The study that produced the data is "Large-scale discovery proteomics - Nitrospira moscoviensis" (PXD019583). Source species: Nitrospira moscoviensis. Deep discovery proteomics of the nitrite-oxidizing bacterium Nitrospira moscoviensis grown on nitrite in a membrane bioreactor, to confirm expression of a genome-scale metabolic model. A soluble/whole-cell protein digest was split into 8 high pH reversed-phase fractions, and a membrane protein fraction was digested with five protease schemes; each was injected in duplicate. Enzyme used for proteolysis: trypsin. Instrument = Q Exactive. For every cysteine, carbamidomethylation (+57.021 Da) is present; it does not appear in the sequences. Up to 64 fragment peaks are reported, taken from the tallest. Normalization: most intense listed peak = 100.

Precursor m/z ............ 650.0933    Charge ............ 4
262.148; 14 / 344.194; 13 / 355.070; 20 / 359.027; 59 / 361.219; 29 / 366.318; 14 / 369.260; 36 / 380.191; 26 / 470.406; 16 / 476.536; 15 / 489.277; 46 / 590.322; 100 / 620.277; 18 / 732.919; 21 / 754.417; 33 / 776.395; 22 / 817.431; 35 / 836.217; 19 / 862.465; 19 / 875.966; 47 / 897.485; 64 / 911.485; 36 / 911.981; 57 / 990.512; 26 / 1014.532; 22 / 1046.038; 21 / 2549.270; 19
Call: VLRPQPTFDRPTVEGGAWTQVSR, probability 90%
Explained intensity: 57%
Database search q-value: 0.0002
Protein: DUF4331 domain-containing protein (NITMOv2_0564, A0A0K2G7U3)
Residues: 296-318
Protein's organism: Nitrospira moscoviensis
Stretches of unproven order: V1-R3, P4-V13, E14-G16, S22-R23
Annotated peaks:
262.148; 14 "y2" / 344.194; 13 "y3-NH3" / 355.070; 20 "unknown" / 359.027; 59 "unknown" / 361.219; 29 "y3" / 366.318; 14 "unknown" / 369.260; 36 "b3" / 380.191; 26 "y6-NH3++" / 470.406; 16 "unknown" / 476.536; 15 "unknown" / 489.277; 46 "y4" / 590.322; 100 "y5" / 620.277; 18 "unknown" / 732.919; 21 "unknown" / 754.417; 33 "b13++" / 776.395; 22 "y6" / 817.431; 35 "unknown" / 836.217; 19 "unknown" / 862.465; 19 "unknown" / 875.966; 47 "b16++" / 897.485; 64 "unknown" / 911.485; 36 "b17++" / 911.981; 57 "b17++ isotope" / 990.512; 26 "unknown" / 1014.532; 22 "unknown" / 1046.038; 21 "b19-H2O++" / 2549.270; 19 "unknown"